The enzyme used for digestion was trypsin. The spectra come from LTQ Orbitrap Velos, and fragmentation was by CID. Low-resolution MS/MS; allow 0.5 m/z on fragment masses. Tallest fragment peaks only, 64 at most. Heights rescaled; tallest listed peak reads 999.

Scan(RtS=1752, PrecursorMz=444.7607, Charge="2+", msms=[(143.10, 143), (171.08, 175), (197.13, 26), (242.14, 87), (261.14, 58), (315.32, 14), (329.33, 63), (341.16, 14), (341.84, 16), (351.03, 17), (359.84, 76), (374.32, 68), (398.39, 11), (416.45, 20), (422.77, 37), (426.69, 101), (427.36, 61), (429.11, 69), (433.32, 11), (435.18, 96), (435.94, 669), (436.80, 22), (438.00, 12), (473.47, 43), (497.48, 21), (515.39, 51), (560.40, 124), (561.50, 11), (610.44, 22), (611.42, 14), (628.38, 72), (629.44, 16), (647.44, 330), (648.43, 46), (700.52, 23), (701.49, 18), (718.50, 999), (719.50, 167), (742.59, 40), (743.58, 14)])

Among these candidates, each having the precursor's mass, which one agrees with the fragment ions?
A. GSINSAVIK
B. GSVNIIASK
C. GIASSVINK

Answer: C

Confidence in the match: almost certain, 99%
Peak assignments: a2 (143.10); b2 (171.08); b3 (242.14); y2 (261.14); b4 (329.33); y7^2+ (359.84); y3 (374.32); prec-H2O^2+ (435.94); y4 (473.47); b6-H2O (497.48); b6 (515.39); y5 (560.40); y5 isotope (561.50); b7-H2O (610.44); b7 (628.38); y6 (647.44); y6 isotope (648.43); y7-H2O (700.52); y7 (718.50); y7 isotope (719.50); b8 (742.59); b8 isotope (743.58)